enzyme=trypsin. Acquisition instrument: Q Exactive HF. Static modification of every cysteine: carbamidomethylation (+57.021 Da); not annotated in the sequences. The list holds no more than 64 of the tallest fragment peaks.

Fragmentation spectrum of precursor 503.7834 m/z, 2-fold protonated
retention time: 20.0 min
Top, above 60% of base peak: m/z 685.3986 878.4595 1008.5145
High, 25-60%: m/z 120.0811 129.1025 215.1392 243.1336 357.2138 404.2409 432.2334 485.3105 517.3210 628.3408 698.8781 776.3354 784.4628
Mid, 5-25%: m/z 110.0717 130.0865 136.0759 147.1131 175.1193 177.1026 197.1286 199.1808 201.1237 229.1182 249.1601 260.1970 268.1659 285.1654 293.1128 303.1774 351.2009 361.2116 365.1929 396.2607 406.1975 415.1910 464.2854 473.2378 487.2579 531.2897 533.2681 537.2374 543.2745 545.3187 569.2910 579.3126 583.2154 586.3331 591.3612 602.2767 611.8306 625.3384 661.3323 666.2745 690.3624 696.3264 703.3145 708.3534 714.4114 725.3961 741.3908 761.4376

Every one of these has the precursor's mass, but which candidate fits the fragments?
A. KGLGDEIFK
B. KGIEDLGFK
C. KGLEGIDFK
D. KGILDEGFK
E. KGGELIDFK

B = KGIEDLGFK.

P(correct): 99%
Fragment matches:
ion	m/z
y8	878.4595
y1-H2O	129.1025
Imm-F	120.0811
y6	708.3534
y4	464.2854
y5	579.3126
y1	147.1131
y3	351.2009
b5	543.2745
y1-NH3	130.0865